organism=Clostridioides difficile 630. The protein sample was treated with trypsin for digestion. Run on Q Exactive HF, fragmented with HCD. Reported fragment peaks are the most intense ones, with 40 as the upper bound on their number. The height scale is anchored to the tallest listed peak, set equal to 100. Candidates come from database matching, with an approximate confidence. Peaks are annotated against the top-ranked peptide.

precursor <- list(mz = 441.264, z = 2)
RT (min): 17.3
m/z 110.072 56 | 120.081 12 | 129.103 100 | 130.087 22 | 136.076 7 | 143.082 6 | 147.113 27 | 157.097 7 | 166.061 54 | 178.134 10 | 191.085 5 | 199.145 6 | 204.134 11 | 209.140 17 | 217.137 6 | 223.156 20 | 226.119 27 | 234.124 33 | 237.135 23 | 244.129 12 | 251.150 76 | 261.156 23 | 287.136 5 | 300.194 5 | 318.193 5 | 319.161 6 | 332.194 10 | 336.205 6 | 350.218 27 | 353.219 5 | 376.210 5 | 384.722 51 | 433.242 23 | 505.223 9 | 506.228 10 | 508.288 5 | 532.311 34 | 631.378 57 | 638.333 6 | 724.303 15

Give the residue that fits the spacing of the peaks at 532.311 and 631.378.
Observed 99.067, residue mass 99.068, matched to valine (V).

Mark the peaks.
y1 (147.113), y2 (261.156), y3 (332.194), y4 (433.242), y5 (532.311), y6 (631.378), y7^2+ (384.722), b2 (251.150), b3 (350.218), y1-18 (129.103), y1-17 (130.087), y2-17 (244.129), y7-17^2+ (376.210), a2 (223.156), int(VV) (199.145), int(HV-28) (209.140), int(HV) (237.135), int(TAN) (287.136), int(VVT) (300.194), int(HVV) (336.205), Imm-H (110.072)

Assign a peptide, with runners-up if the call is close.
IHVVTANK (confident)

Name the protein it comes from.
Homoserine dehydrogenase (hom2, Q186D4), residues 91 to 98 (shared; other genes: 1).

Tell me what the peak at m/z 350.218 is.
m/z 350.218 is identified as b3, representing the first 3 residues (IHV), charge 1+.

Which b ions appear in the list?
b2 and b3.